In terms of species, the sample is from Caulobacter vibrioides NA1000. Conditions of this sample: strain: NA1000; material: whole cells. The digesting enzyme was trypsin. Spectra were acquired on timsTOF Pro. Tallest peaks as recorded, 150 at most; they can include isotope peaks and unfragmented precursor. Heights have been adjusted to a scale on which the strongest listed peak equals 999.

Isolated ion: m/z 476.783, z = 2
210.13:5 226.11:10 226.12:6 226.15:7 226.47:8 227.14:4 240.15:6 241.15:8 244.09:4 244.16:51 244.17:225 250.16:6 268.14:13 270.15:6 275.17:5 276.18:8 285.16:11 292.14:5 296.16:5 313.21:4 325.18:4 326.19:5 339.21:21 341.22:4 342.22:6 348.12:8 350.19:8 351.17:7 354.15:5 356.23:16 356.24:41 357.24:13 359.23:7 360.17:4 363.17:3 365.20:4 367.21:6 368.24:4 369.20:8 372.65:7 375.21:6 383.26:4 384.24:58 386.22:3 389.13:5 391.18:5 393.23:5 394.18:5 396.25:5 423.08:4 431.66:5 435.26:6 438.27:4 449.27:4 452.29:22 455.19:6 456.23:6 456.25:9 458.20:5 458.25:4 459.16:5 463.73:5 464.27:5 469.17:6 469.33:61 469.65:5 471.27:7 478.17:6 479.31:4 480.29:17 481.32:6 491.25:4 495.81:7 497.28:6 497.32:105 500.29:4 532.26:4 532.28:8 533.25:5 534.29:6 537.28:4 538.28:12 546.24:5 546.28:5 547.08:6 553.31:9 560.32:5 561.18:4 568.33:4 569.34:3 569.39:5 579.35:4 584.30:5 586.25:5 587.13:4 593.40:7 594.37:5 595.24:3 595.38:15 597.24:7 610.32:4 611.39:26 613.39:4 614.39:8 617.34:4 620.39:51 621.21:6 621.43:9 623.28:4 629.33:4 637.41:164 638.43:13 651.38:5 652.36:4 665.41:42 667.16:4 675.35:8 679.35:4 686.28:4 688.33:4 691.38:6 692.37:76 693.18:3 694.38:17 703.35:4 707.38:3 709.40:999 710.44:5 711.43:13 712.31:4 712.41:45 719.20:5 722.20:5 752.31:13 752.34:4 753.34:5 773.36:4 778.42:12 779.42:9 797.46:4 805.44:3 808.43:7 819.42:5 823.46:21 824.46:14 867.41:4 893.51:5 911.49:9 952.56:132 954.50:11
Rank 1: RQVLPDPK (prob. 0.98)
Calculated monoisotopic mass: 951.5502 Da
Bonds covered: 5 of 7
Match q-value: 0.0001
Source protein: Small ribosomal subunit protein uS7 (rpsG, B8H415)
Location: 10-17
Residues the ladder does not order: R1-Q2, P7-K8
What each peak is:
244.17	y(2)
456.25	y(4)
285.16	b(2)
384.24	b(3)
497.32	b(4)
594.37	b(5)
709.40	b(6)
226.15	y(2)-H2O
326.19	y(6)-NH3 2+
367.21	b(3)-NH3
479.31	b(4)-H2O
480.29	b(4)-NH3
691.38	b(6)-H2O
692.37	b(6)-NH3
356.24	a(3)
952.56	p
341.22	int(QVL)
438.27	int(QVLP)